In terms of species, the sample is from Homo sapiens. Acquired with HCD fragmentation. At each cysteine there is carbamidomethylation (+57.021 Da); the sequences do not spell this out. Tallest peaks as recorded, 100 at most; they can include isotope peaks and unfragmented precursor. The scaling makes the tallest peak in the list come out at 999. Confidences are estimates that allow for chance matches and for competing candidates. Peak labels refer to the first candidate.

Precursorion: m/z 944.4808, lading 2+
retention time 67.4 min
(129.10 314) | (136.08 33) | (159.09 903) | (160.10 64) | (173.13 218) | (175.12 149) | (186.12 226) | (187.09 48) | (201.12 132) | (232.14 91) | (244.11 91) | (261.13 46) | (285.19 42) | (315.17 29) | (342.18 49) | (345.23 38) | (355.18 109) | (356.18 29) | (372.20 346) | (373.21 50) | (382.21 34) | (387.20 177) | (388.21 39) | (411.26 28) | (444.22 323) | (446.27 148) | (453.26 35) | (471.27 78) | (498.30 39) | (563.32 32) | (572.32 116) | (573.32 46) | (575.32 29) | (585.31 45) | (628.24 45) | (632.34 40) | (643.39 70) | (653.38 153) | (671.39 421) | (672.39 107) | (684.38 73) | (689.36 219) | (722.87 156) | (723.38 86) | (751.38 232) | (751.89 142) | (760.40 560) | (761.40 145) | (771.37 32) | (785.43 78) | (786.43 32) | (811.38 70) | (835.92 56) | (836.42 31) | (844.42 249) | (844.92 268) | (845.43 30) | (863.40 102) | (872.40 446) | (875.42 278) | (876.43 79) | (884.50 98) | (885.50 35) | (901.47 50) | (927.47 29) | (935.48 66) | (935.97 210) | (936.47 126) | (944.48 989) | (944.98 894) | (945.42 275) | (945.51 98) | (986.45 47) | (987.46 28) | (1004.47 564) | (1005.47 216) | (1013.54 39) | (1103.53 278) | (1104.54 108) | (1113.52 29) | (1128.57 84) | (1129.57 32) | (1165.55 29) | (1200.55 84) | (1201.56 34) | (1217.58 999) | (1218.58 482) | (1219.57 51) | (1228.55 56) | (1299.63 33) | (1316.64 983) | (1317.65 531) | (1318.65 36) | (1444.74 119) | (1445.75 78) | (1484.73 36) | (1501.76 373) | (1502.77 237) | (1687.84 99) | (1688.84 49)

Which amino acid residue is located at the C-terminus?
R, arginine.

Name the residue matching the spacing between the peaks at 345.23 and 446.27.
Here the gap is 101.04, a match for threonine (T) with its residue mass of 101.05.

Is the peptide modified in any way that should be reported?
No, none to report.

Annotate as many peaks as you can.
y(1): 175.12
y(2): 232.14
y(3): 345.23
y(4): 446.27
y(5): 575.32
y(6): 632.34
y(7): 689.36
y(8): 760.40
y(9): 875.42
y(10): 1004.47
y(11): 1103.53
y(12): 1217.58
y(13): 1316.64
y(14): 1444.74
y(14)++: 722.87
y(15): 1501.76
y(15)++: 751.38
y(16): 1687.84
y(16)++: 844.42
b(2): 201.12
b(3): 387.20
b(4): 444.22
b(5): 572.32
b(6): 671.39
b(7): 785.43
b(8): 884.50
b(9): 1013.54
b(10): 1128.57
y(10)-H2O: 986.45
y(12)-NH3: 1200.55
y(15)-NH3: 1484.73
y(16)-NH3++: 835.92
b(6)-H2O: 653.38
a(2): 173.13
a(6): 643.39
precursor-H2O++: 935.48
precursor-NH3++: 935.97
precursor++: 944.48
internal GK: 186.12
internal WG: 244.11
internal GKV: 285.19
internal WGK: 372.20
internal WGKV: 471.27
imm. W: 159.09
imm. W M+1: 160.10
internal WGK M+1: 373.21
b(3) M+1: 388.21
b(5) M+1: 573.32
b(6) M+1: 672.39
y(14)++ M+1: 723.38
y(15)++ M+1: 751.89
y(8) M+1: 761.40
b(7) M+1: 786.43
y(16)-NH3++ M+1: 836.42
y(16)++ M+1: 844.92
y(16)++ M+2: 845.43
y(9) M+1: 876.43
b(8) M+1: 885.50
precursor-NH3++ M+1: 936.47
precursor++ M+1: 944.98
y(10)-H2O M+1: 987.46
y(10) M+1: 1005.47
y(11) M+1: 1104.54
b(10) M+1: 1129.57
y(12)-NH3 M+1: 1201.56
y(12) M+1: 1218.58
y(13) M+1: 1317.65
y(13) M+2: 1318.65
y(14) M+1: 1445.75
y(15) M+1: 1502.77
y(16) M+1: 1688.84

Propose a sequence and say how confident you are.
SLWGKVNVEDAGGETLGR
Reliability: very high, 99%
Lower-ranked matches: none